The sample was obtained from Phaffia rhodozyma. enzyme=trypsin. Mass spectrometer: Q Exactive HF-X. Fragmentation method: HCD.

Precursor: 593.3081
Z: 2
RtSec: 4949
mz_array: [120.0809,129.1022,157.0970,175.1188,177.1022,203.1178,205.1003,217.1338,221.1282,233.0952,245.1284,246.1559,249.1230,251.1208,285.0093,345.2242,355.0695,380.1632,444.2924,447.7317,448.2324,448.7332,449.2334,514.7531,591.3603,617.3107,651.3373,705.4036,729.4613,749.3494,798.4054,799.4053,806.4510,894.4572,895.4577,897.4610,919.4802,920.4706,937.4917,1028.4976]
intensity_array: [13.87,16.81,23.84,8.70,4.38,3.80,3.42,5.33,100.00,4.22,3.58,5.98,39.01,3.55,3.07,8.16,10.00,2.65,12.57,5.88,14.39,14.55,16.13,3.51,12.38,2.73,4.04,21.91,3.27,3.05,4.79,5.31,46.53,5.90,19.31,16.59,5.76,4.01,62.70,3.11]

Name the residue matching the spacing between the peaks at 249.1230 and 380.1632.
The residue mass of methionine (M) is 131.0405, which matches the gap of 131.0402.

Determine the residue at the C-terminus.
The residue is arginine (R).

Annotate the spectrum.
ion	m/z
y1+ +R	175.1188
y2+ +A	246.1559
y3+ +V	345.2242
y4+ +V	444.2924
y5+ +F	591.3603
y6+ +N	705.4036
y7+ +T	806.4510
y8+ +M	937.4917
b2+ +TF	249.1230
b3+ +M	380.1632
y8-H2O+	919.4802
y8-NH3+	920.4706
a2+	221.1282
internal MT-CO	205.1003
internal MT	233.0952
immonium F	120.0809

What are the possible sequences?
TFMTNFVVAR (99%)